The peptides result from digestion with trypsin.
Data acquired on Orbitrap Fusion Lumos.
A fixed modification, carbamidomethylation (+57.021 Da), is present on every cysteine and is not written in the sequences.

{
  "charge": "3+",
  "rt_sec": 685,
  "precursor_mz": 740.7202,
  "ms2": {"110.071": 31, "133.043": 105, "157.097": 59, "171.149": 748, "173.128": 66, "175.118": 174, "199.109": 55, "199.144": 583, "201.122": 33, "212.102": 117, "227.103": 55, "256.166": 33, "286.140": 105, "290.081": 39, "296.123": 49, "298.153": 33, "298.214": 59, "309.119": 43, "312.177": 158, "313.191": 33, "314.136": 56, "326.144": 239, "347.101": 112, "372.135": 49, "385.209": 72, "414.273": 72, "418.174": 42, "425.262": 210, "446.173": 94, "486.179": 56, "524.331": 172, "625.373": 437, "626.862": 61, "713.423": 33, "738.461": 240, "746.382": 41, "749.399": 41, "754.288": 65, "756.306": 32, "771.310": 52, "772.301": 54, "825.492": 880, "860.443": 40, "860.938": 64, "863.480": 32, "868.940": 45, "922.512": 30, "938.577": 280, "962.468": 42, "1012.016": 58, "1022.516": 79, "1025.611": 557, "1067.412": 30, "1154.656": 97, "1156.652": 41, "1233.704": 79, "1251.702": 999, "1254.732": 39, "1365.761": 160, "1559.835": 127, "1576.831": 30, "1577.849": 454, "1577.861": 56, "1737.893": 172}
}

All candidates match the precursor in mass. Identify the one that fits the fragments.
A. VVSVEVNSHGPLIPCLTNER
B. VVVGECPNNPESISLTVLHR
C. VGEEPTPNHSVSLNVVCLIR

Candidate B.

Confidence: confident
Peaks accounted for: immonium H 110.071 | immonium C(cam) 133.043 | internal VG 157.097 | a(2) 171.149 | internal SI-CO 173.128 | y(1) 175.118 | internal PE-CO 199.109 | b(2) 199.144 | internal SI 201.122 | internal PN 212.102 | internal PE 227.103 | internal VVG 256.166 | internal VGE 286.140 | internal EC 290.081 | internal PES-H2O 296.123 | b(3) 298.214 | y(2) 312.177 | y(5)(2+) 313.191 | internal PES 314.136 | internal PNN 326.144 | internal GEC 347.101 | internal CPN 372.135 | internal VVGE 385.209 | y(3) 425.262 | internal VGEC 446.173 | internal CPNN 486.179 | y(4) 524.331 | y(5) 625.373 | y(6) 738.461 | y(7) 825.492 | y(15)(2+) 868.940 | y(8) 938.577 | y(9) 1025.611 | y(10) 1154.656 | y(11)-H2O 1233.704 | y(11) 1251.702 | y(12) 1365.761 | y(14) 1576.831